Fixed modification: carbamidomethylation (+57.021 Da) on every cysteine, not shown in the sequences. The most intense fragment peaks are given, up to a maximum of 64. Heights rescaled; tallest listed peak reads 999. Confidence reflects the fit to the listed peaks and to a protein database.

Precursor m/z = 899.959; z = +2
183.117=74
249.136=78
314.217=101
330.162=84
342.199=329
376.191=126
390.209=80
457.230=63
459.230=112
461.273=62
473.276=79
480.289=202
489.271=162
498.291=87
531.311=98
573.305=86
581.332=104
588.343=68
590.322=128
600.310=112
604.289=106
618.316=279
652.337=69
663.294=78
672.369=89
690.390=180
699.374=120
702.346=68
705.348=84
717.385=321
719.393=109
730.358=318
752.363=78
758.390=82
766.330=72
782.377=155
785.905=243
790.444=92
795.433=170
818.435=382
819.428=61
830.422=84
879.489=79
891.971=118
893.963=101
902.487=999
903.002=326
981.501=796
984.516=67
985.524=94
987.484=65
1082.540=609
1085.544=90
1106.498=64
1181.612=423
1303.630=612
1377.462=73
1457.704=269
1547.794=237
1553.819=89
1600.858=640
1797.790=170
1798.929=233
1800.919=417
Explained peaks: 581.332 (y5), 795.433 (y7), 981.501 (y9), 1082.540 (y10), 1181.612 (y11), 1457.704 (y13), 785.905 (y14²⁺), 342.199 (b3), 489.271 (b4), 618.316 (b5), 717.385 (b6), 818.435 (b7), 600.310 (b5-H2O), 699.374 (b6-H2O), 590.322 (a5), 1798.929 (parent), 376.191 (internal FEV)
Best hit: EVIFEVTGEDVYGTLK (0.99)
Mods: none | Theoretical neutral mass: 1797.9036 Da | Share of listed intensity explained: 40% | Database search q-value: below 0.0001 | Protein: Peptide chain release factor 1 (prfA, A5FHI8) | Protein positions: 160-175 | Observed mass: 1797.903 Da

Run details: This one is from Flavobacterium johnsoniae. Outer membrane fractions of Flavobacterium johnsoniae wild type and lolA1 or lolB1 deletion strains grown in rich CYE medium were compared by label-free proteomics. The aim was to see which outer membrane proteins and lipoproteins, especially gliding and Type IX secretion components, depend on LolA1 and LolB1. Enzyme: trypsin. These spectra were measured on timsTOF Pro.